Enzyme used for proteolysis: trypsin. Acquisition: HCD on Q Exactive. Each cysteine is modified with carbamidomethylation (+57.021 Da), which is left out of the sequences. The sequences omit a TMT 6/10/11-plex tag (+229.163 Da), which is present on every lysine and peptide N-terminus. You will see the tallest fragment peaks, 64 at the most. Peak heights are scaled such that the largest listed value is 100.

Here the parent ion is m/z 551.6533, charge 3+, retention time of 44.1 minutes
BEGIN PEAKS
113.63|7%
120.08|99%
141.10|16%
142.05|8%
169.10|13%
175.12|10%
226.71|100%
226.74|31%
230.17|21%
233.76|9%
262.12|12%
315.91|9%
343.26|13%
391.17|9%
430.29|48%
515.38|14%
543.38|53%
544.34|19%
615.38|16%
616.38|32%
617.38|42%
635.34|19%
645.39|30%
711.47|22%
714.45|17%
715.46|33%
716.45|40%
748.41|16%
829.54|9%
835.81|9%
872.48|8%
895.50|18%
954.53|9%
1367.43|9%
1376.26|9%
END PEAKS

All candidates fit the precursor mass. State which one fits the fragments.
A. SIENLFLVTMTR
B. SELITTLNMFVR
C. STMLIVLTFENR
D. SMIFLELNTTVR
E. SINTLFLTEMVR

The answer is E, SINTLFLTEMVR. The b and y ion matches total 2 for A, 1 for B, 1 for C, 1 for D and 7 for E.

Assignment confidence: confident
Peaks accounted for:
  175.12 y1+
  635.34 y5+
  748.41 y6+
  895.50 y7+
  430.29 b2+
  544.34 b3+
  645.39 b4+
  120.08 F immonium
  230.17 whole tag